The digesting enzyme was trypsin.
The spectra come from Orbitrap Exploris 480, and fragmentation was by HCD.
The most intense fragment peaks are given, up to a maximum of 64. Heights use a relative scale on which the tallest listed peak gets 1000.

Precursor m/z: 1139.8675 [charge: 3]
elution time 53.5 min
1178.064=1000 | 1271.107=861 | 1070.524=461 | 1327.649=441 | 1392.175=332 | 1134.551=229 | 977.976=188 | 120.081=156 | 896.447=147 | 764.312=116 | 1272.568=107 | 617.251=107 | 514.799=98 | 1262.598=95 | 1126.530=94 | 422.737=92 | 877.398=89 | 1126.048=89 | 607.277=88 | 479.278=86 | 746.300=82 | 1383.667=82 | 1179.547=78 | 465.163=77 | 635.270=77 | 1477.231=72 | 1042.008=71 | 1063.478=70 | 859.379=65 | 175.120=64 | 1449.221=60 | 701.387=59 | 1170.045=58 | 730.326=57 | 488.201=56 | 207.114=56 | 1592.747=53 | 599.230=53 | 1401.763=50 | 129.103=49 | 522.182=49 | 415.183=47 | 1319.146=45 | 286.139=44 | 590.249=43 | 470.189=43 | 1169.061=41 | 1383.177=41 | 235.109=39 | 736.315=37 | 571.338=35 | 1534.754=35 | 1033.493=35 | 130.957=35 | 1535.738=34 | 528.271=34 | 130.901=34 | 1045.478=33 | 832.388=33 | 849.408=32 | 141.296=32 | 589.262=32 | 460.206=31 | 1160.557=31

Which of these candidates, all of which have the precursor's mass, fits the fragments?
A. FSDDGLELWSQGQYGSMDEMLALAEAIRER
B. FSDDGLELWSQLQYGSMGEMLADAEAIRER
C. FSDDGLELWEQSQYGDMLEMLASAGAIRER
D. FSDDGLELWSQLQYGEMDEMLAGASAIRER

A = FSDDGLELWSQGQYGSMDEMLALAEAIRER. Count the b and y ions that match: 25 for A, 17 for B, 14 for C and 16 for D.

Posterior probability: 0.99
Explained peaks: y1 = 175.120; y7 2+ = 422.737; y8 2+ = 479.278; y9 2+ = 514.799; y10 2+ = 571.338; y12 = 1401.763; y12 2+ = 701.387; y16 2+ = 896.447; y17 2+ = 977.976; y18 2+ = 1042.008; y19 2+ = 1070.524; y20 2+ = 1134.551; y21 2+ = 1178.064; y22 2+ = 1271.107; y23 2+ = 1327.649; y24 2+ = 1392.175; y26 2+ = 1477.231; y27 2+ = 1534.754; b2 = 235.109; b4 = 465.163; b5 = 522.182; b6 = 635.270; b7 = 764.312; b8 = 877.398; b9 = 1063.478; y18-NH3 2+ = 1033.493; y20-NH3 2+ = 1126.048; y21-H2O 2+ = 1169.061; y22-NH3 2+ = 1262.598; y23-NH3 2+ = 1319.146; y24-H2O 2+ = 1383.177; y24-NH3 2+ = 1383.667; b6-H2O = 617.251; b7-H2O = 746.300; b8-H2O = 859.379; b9-H2O = 1045.478; a2 = 207.114; a6 = 607.277; a7 = 736.315; a8 = 849.408; DGL internal = 286.139; DGLE internal = 415.183; imm(F) = 120.081